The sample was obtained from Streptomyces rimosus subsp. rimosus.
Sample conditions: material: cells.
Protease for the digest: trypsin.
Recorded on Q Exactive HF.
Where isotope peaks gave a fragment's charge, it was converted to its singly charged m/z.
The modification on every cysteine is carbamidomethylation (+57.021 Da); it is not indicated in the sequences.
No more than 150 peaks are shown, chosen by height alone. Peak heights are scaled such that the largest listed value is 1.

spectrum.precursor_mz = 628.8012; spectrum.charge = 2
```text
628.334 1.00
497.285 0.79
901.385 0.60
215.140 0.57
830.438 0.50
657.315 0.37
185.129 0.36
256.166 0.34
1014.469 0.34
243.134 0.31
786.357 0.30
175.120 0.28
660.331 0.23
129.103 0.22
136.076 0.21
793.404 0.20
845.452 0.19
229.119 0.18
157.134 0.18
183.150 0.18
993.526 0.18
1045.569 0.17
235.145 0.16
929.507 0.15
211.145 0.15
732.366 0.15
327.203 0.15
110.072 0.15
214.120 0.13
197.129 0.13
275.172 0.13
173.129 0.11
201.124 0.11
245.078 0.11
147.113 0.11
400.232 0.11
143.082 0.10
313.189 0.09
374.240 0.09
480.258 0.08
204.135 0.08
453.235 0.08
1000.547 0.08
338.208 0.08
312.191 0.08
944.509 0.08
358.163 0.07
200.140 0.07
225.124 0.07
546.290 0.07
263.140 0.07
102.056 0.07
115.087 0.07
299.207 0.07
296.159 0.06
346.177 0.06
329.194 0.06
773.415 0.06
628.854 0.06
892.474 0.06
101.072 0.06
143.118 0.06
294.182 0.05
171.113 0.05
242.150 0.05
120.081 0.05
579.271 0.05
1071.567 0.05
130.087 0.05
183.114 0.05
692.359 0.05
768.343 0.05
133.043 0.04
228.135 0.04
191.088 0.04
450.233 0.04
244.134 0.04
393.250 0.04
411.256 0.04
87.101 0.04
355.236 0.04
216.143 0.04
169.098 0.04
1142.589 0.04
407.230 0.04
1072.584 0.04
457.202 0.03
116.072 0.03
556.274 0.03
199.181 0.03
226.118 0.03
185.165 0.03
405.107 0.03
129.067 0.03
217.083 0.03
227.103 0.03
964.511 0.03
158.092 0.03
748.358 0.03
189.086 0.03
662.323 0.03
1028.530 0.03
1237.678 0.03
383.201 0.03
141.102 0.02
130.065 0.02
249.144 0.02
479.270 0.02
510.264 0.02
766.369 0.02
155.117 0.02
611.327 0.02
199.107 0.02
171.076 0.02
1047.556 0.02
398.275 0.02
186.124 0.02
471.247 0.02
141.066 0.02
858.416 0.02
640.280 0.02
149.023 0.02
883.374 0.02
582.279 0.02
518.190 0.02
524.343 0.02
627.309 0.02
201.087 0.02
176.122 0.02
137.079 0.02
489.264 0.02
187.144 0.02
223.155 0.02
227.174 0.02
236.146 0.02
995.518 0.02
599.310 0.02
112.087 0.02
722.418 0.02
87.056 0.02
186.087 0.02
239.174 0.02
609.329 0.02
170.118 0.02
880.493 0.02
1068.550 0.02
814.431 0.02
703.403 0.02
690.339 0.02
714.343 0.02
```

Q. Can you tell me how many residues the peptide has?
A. Its length is 11 residues.

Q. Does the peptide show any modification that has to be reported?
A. No modification to report.

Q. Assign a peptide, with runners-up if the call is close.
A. ELLDECPPGAR (firm, 99%)

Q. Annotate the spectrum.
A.
mz,ion
102.056,a1
112.087,imm. R-NH3
133.043,imm. C(cam)
158.092,y1-NH3
175.120,y1
176.122,y1 iso1
215.140,a2
216.143,a2 iso1
225.124,b2-H2O
226.118,int. PGA
243.134,b2
249.144,y5^2
338.208,b3-H2O
358.163,int. LDE
383.201,y4-NH3
400.232,y4
405.107,int. DEC
453.235,b4-H2O
471.247,b4
480.258,y5-NH3
497.285,y5
518.190,int. LDEC
582.279,b5-H2O
657.315,y6
768.343,y7-H2O
786.357,y7
883.374,y8-H2O
901.385,y8
1014.469,y9

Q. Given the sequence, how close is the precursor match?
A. Against the calculated m/z of 628.8006, the error is +0.9 ppm.

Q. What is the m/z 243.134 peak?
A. That peak, m/z 243.134, is b2: the first 2 residues (EL), charge 1+.

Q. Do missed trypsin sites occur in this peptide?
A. No.

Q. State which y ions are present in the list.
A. y1, y4, y5, y6, y7, y8 and y9.